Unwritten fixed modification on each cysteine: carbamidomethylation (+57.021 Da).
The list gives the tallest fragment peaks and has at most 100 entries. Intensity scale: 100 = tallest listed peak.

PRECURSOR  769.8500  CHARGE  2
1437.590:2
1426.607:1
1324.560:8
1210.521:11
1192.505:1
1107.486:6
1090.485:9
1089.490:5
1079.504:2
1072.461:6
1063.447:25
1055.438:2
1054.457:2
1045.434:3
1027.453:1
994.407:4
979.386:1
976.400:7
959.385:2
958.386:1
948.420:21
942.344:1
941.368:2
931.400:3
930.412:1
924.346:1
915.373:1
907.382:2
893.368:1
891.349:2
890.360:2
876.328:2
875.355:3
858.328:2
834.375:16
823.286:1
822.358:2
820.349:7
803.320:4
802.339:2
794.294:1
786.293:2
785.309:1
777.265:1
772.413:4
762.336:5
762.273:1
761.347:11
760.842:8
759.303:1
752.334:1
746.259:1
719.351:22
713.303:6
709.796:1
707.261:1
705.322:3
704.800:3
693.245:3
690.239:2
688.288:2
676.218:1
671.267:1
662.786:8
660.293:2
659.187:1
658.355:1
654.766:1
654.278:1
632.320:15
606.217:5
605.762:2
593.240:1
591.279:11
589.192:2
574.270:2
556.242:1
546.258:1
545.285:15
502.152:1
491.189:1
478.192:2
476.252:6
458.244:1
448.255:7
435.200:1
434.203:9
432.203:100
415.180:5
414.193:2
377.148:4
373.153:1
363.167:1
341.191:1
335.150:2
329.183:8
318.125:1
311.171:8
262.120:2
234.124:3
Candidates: {"LTNFDNDSSIPCR": "99%"}
Chemical formula: C63H99N19O24S | Monoisotopic mass: 1537.6831 Da | Mass error: +1.5 ppm | Precursor neutral mass: 1537.685 Da | Order not fixed by the main ion series: C12-R13
Explained peaks: 432.203 y(3), 1063.447 y(9), 719.351 y(6), 948.420 y(8), 834.375 y(7), 545.285 y(4), 632.320 y(5), 591.279 b(5), 1210.521 y(10), 761.347 prec-H2O++ M+1, 1324.560 y(11), 329.183 b(3), 760.842 prec-H2O++, 311.171 b(3)-H2O, 662.786 y(11)++, 820.349 b(7), 448.255 a(4), 976.400 b(9)-H2O, 476.252 b(4), 1107.486 b(10), 713.303 y(12)++, 1089.490 b(10)-H2O, 415.180 y(3)-NH3, 994.407 b(9), 803.320 b(7)-NH3, 377.148 int(NFD), 234.124 int(NF-CO), 1045.434 y(9)-H2O, 931.400 y(8)-NH3, 705.322 b(6), 704.800 y(12)-NH3++, 890.360 b(8)-NH3, 907.382 b(8), 688.288 b(6)-NH3, 802.339 b(7)-H2O, 605.762 y(10)++, 478.192 int(TNFD), 335.150 y(2), 1079.504 a(10), 262.120 int(NF), 414.193 y(3)-H2O, 930.412 y(8)-H2O, 491.189 int(NFDN), 363.167 int(TNF), 458.244 b(4)-H2O, 318.125 y(2)-NH3, 1192.505 y(10)-H2O, 654.278 y(11)-NH3++

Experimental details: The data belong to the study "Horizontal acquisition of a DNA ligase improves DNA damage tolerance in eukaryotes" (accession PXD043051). Organism of origin: Adineta vaga. Recorded for this sample: material: whole animal soluble protein extract. The sample was digested using trypsin. Spectra were acquired on timsTOF Pro.